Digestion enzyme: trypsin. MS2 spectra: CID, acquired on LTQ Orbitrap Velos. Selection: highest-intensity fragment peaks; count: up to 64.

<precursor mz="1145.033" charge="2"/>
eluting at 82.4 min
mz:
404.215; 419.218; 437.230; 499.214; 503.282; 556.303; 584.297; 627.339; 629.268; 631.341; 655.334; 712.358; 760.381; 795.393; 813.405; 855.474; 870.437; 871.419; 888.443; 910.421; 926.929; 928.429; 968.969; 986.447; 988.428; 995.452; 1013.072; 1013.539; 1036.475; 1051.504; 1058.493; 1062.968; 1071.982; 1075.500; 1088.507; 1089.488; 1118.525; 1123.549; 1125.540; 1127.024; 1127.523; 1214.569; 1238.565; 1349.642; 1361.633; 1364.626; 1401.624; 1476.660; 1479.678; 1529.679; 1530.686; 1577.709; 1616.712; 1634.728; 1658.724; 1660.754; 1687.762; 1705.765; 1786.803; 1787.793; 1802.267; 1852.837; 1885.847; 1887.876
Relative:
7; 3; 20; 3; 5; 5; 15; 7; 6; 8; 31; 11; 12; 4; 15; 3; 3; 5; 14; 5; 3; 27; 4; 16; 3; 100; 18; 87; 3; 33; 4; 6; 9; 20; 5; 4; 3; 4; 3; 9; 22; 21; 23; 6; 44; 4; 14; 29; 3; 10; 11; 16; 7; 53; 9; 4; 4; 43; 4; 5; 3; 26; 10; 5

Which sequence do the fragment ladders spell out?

The precursor sits at m/z 1145.033 with charge 2+, so the neutral mass is 2288.051 Da.

Beginning at water plus a proton (19.018), read the y ions from the C-terminus:
y? 404.215: +385.197 = unidentified residues
y? 503.282: +99.067 = V
y? 631.341: +128.059 = Q
y? 760.381: +129.040 = E
y? 888.443: +128.062 = Q
y? 1051.504: +163.061 = Y
y? 1214.569: +163.065 = Y
y? 1361.633: +147.064 = F
y? 1476.660: +115.027 = D
y? 1577.709: +101.049 = T
y? 1634.728: +57.019 = G
y? 1705.765: +71.037 = A
y? 1852.837: +147.072 = F
From: last y ion; to: whole peptide (MH+); difference: 436.22 = unidentified residues

b ladder (N-terminus first), start = proton (1.007):
b? 437.230: +436.223 = unidentified residues
b? 584.297: +147.067 = F
b? 655.334: +71.037 = A
b? 712.358: +57.024 = G
b? 813.405: +101.047 = T
b? 928.429: +115.024 = D
b? 1075.500: +147.071 = F
b? 1238.565: +163.065 = Y
b? 1401.624: +163.059 = Y
b? 1529.679: +128.055 = Q
b? 1658.724: +129.045 = E
b? 1885.847: +227.123 = a gap, perhaps A + R, or L/I + N, or Q + V
Whole peptide (MH+, less water) minus the last b ion: 385.20 = unidentified residues

So far the sequence reads {436.223}FAGTDFYYQEQV{385.197}, with masses in place of the unread parts.

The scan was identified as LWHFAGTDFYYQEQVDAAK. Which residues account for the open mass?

Gap 436.223 -> LWH (436.222)
Gap 385.197 -> DAAK (385.196)
The peptide's calculated mass is 2288.054 Da.

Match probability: 0.99
Peak labels: 404.215: y(4), 503.282: y(5), 631.341: y(6), 760.381: y(7), 888.443: y(8), 1051.504: y(9), 1214.569: y(10), 1361.633: y(11), 1476.660: y(12), 1577.709: y(13), 1634.728: y(14), 1705.765: y(15), 1852.837: y(16), 926.929: y(16)^2, 995.452: y(17)^2, 437.230: b(3), 584.297: b(4), 655.334: b(5), 712.358: b(6), 813.405: b(7), 928.429: b(8), 1075.500: b(9), 1238.565: b(10), 1401.624: b(11), 1529.679: b(12), 1658.724: b(13), 1885.847: b(15), 1071.982: b(18)^2, 870.437: y(8)-18, 871.419: y(8)-17, 1616.712: y(14)-18, 1687.762: y(15)-18, 986.447: y(17)-18^2, 419.218: b(3)-18, 795.393: b(7)-18, 910.421: b(8)-18, 1062.968: b(18)-18^2, 556.303: a(4), 627.339: a(5), 1530.686: b(12) 13C